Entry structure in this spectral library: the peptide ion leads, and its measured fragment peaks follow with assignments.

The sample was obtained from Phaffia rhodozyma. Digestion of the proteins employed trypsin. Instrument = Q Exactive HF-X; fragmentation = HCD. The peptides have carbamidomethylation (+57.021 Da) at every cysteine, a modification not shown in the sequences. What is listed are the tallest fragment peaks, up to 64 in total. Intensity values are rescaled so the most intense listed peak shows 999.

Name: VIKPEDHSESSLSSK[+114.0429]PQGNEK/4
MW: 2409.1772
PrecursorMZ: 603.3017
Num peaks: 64
110.072 48 Imm-H
127.087 85
129.102 653 y1-H2O
130.087 33 y1-NH3
136.076 35
141.102 59
147.113 99 y1
155.082 67
173.129 39
185.165 369 a2
198.124 42 internal PQ-CO
213.160 97 b2
226.119 72 internal PQ
242.187 68 internal IK
261.156 45
279.134 53 y5-H2O++
295.141 44
318.130 92
325.151 44
336.669 420 y6++
417.209 38 internal SSK[+114.0429]
447.219 167 y4
449.202 72
457.739 73 y7++
486.774 36
490.211 35
513.205 47
516.776 38
518.255 34 b9++
526.226 47 internal PQGNE
530.770 37
539.287 34
539.775 130
554.292 94
558.254 61 y5-NH3
574.791 34
575.282 70 y5
585.266 54
594.324 47
594.817 120
596.286 125 b11-H2O++
599.271 34
605.291 68 b11++
637.293 76
647.838 47
652.638 44
652.829 64 b12-H2O++
654.321 50 y6-H2O
655.309 46 y6-NH3
661.834 49 b12++
672.331 999 y6
696.346 51 b13-H2O++
696.845 52 b13-H2O++ isotope
705.349 76 b13++
730.856 51
739.866 51 b14-H2O++
748.375 47
748.873 48
869.327 35
1001.497 33 y8
1002.503 35 y8 isotope
1069.446 33
1088.534 42 y9
1173.509 40
Certainty: 0.99

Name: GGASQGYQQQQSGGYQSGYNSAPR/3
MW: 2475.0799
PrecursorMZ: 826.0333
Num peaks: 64
136.076 612 Imm-Y
141.065 79
146.092 57
175.119 94 y1
186.087 162 b3
193.097 126
198.087 85 internal SQ-H2O
216.098 148 internal SQ
217.636 70
228.098 59
239.114 61
240.098 113
255.109 94 b4-H2O
255.145 90 y2-NH3
257.124 155 internal QQ
272.171 457 y2
273.119 163 b4
290.145 59
292.129 112 internal YQ
337.151 93
343.208 177 y3
349.151 81 internal QGY
365.145 61 internal YNS
366.141 96
368.155 101
383.166 80 b5-H2O
385.183 83 internal QQQ
401.177 119 b5
430.240 169 y4
441.172 96 b6-NH3
481.227 113 y9-H2O++
544.284 290 y5
569.229 55
580.239 55
581.246 75
586.226 62
603.250 116 b7-H2O
604.237 60 b7-NH3
605.265 72
621.264 88 b7
698.455 71
707.348 132 y6
727.325 83 y14-H2O++
731.309 67 b8-H2O
732.299 71 b8-NH3
749.321 95 b8
764.368 604 y7
791.352 58 y15-H2O++
791.853 64 y15-NH3++
816.935 105
851.400 999 y8
877.381 101 b9
919.409 63 y17-H2O++
961.445 60 y9-H2O
962.436 144 y9-NH3
979.460 471 y9
1142.524 98 y10
1178.405 62
1199.545 123 y11
1256.568 182 y12
1343.599 238 y13
1471.648 55 y14
2308.472 62
2309.914 61
Certainty: 0.99

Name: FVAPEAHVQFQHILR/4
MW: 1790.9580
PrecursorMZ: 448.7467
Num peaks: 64
110.071 103 Imm-H
120.081 731 Imm-F
140.143 328
141.102 73
143.118 51
151.042 27
159.091 30
167.055 112
168.055 32
169.052 113
169.097 38
175.119 61 y1
187.144 33
199.108 39
209.103 61
219.149 365 a2
221.128 29
223.064 45
225.060 54
227.039 36
227.103 52
228.134 86
247.144 101 b2
269.676 30 y4++
288.202 42 y2
298.140 47 internal APE
331.665 32
338.145 41 internal EAH
343.014 46
343.233 86
345.012 67
359.028 54
360.028 79
361.025 737
363.023 999
392.223 28
401.287 73 y3
413.713 28
416.903 40 y10+++
431.086 167
433.084 222
435.197 38 internal PEAH
442.301 29
486.592 32
492.268 309 y12+++
515.948 44 y13+++
520.802 41 y8++
538.346 88 y4
589.332 86 y9++
617.575 36
624.852 86 y10++
666.402 40 y5
668.468 29
689.372 55 y11++
689.872 59 y11++ isotope
737.897 53 y12++
738.399 69 y12++ isotope
755.710 69
756.713 366
813.471 71 y6
941.531 82 y7
1040.595 56 y8
1178.634 28
1603.981 27
Certainty: 0.99